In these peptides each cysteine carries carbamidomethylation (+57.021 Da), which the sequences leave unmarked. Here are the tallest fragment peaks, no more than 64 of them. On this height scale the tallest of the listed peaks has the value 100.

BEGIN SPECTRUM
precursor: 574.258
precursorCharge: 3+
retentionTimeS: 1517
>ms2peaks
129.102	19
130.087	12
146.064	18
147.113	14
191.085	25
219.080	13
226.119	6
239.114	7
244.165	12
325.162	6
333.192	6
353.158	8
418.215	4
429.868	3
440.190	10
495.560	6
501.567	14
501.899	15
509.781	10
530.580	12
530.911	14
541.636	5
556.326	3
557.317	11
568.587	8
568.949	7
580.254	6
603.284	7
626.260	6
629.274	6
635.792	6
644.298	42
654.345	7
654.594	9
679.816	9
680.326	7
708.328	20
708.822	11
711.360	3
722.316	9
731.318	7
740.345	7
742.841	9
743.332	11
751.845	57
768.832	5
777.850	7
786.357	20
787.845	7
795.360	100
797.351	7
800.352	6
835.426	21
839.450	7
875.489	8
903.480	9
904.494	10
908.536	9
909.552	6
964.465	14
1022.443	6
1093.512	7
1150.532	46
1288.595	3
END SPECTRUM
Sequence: MSSGAHGEEGSARMWK
How sure: 99%
Other contenders: -
Chemical formula: C70H109N23O24S2
Calculated monoisotopic mass: 1719.7457 Da
Matched intensity: 62%
Protein: Cytochrome c oxidase subunit 6A1, mitochondrial (COX6A1, P12074)
Protein positions: 24-39
Species: Homo sapiens
Stretches of unproven order: G10-R13
Marked peaks:
m/z 147.113: y1 +K
m/z 333.192: y2 +W
m/z 835.426: y7
m/z 418.215: y7^2
m/z 964.465: y8 +E
m/z 1093.512: y9 +E
m/z 1150.532: y10 +G
m/z 644.298: y11^2 +H
m/z 679.816: y12^2 +A
m/z 708.328: y13^2 +G
m/z 751.845: y14^2 +S
m/z 501.567: y14^3
m/z 795.360: y15^2 +S
m/z 219.080: b2 +MS
m/z 629.274: b13^2
m/z 129.102: y1-H2O
m/z 130.087: y1-NH3
m/z 635.792: y11-NH3^2
m/z 742.841: y14-H2O^2
m/z 743.332: y14-NH3^2
m/z 786.357: y15-H2O^2
m/z 191.085: a2
m/z 353.158: int SGAH
m/z 501.899: y14^3 M+1

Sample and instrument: Sample: Homo sapiens. The sample: strain: U2OS; treatment: untreated; time: 0 h; extract: His10-SUMO-2 conjugate purification (denaturing). Ion dissociation was performed by HCD.